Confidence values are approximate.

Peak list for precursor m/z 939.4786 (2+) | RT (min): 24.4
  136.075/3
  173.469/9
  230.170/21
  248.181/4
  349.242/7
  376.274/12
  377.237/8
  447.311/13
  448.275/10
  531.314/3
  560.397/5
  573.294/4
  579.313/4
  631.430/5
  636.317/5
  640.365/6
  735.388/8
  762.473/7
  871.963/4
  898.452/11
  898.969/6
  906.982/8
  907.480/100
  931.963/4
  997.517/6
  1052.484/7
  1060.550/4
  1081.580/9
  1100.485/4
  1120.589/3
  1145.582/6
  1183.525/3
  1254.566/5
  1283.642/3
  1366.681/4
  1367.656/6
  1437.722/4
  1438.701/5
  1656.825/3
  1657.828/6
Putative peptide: (tmt)-FAM(ox)YNEDMAIAK(tmt)
ID confidence: fairly confident, 90%
Runners-up: (tmt)-FAMYNEDM(ox)AIAK(tmt) [doubtful, 10%]
Too few site-determining ions to place the modification firmly.
Modified residues: a TMT 6/10/11-plex tag on the N-terminus, oxidation on M3 and a TMT 6/10/11-plex tag on K12
Formula: C78[13C]8H134N16[15N]2O24S2
Monoisotopic mass: 1876.9469 Da
Precursor mass error: -2.3 ppm
Intensity explained: 65%
Source protein: alpha-amylase (CTHT_0020660, G0S3D9)
Position in protein: 324-335
Organism: Chaetomium thermophilum
Order not fixed by the main ion series: N5-D7
Matched peaks for the leading candidate:
  136.075/3 (immonium Y)
  173.469/9 (?)
  230.170/21 (whole tag)
  248.181/4 (?)
  349.242/7 (a1)
  376.274/12 (y1)
  377.237/8 (b1)
  447.311/13 (y2)
  448.275/10 (b2)
  531.314/3 (b3-CH4SO)
  560.397/5 (y3)
  573.294/4 (?)
  579.313/4 (?)
  631.430/5 (y4)
  636.317/5 (?)
  640.365/6 (?)
  735.388/8 (?)
  762.473/7 (y5)
  871.963/4 (?)
  898.452/11 (?)
  898.969/6 (?)
  906.982/8 (?)
  907.480/100 (p-CH4SO 2+)
  931.963/4 (?)
  997.517/6 (?)
  1052.484/7 (b7-CH4SO)
  1060.550/4 (?)
  1081.580/9 (?)
  1100.485/4 (?)
  1120.589/3 (y8)
  1145.582/6 (?)
  1183.525/3 (b8-CH4SO)
  1254.566/5 (b9-CH4SO)
  1283.642/3 (y9)
  1366.681/4 (y10-CH4SO)
  1367.656/6 (?)
  1437.722/4 (y11-CH4SO)
  1438.701/5 (?)
  1656.825/3 (?)
  1657.828/6 (?)

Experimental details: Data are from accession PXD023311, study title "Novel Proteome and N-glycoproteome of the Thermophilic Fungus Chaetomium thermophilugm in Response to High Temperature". Sample source (organism): Thermochaetoides thermophila. Experimental condition: strain: CGMCC 3.17990; material: mycelium; medium: CCM medium; time: 3 days growth; temperature: 30, 50 and 55 °C mixed in one TMT set; fraction: 5. The proteins underwent trypsin digestion. Mass spectrometer Q Exactive Plus, fragmentation HCD.